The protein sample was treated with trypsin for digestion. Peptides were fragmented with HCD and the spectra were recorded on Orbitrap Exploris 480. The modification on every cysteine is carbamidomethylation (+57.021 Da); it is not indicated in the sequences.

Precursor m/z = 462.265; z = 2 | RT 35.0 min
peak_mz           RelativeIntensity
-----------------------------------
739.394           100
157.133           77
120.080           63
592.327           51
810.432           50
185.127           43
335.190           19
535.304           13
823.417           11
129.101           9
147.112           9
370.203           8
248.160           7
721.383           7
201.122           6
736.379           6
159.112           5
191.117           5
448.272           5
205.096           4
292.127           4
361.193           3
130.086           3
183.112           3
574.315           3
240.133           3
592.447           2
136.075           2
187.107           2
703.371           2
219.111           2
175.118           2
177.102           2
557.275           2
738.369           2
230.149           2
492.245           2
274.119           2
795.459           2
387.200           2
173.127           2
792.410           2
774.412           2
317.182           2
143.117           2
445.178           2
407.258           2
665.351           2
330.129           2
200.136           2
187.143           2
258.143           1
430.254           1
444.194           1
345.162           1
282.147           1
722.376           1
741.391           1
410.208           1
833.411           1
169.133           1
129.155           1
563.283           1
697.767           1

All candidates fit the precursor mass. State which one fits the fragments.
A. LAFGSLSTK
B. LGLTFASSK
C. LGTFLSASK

LAFGSLSTK (A). The matched b and y ions number 10 for A, 2 for B and 2 for C.

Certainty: firm
Peak annotations:
mz,ion
739.39,y7
157.13,a2
120.08,F immonium
592.33,y6
810.43,y8
185.13,b2
335.19,y3
535.30,y5
129.10,y1-H2O
147.11,y1
370.20,y7²⁺
248.16,y2
721.38,y7-H2O
201.12,internal SL
191.12,internal AF-CO
448.27,y4
205.10,internal FG
292.13,internal FGS
361.19,y7-H2O²⁺
130.09,y1-NH3
183.11,internal SL-H2O
574.32,y6-H2O
240.13,internal GSL-H2O
219.11,internal AF
177.10,internal FG-CO
230.15,y2-H2O
274.12,internal FGS-H2O
173.13,internal SL-CO
317.18,y3-H2O
258.14,internal GSL